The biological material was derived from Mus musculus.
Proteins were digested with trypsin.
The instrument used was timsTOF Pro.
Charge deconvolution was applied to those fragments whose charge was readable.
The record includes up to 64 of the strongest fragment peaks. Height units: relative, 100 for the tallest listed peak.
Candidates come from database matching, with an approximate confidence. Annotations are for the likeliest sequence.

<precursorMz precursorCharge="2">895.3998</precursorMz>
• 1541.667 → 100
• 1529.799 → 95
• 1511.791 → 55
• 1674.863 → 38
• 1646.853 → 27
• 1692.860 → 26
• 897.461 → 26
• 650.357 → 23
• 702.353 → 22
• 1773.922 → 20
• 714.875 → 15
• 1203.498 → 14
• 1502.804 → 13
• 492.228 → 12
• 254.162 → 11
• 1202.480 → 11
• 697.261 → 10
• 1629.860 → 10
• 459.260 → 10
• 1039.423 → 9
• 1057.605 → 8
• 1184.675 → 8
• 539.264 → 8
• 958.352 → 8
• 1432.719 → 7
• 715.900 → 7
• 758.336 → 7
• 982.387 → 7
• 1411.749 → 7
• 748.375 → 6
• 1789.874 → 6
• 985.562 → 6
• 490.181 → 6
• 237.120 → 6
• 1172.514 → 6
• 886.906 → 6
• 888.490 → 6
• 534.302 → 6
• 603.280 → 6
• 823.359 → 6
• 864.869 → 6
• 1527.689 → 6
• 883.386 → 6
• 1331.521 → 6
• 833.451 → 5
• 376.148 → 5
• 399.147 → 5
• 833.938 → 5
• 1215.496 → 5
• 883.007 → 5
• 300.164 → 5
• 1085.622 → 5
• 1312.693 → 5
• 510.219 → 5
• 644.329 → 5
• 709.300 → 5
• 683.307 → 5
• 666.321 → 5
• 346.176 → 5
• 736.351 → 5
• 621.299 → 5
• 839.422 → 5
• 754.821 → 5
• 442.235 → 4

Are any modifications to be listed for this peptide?
Yes, the peptide is modified: carbamidomethylation on C8 and carbamidomethylation on C9.

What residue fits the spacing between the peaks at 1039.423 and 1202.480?
The interval measures 163.057 and matches tyrosine (Y), residue mass 163.063.

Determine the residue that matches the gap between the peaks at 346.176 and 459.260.
The distance between the peaks is 113.084, which fits the residue mass of leucine or isoleucine (L/I), 113.084.

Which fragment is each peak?
492.228: y4 | 982.387: y8 | 1039.423: y9 +G | 1202.480: y10 +Y | 1331.521: y11 +E | 1541.667: y13 +PL | 346.176: b3 +FTP | 459.260: b4 +L | 644.329: y6-H2O

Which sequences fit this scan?
FTPLEYGC[Carbamidomethyl]C[Carbamidomethyl]GLSEEK (99%)

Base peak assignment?
Assignment for m/z 1541.667: y13, i.e. the last 13 residues (PLEYGCCGLSEEK), charge 1+.

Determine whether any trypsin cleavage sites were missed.
Count: 0.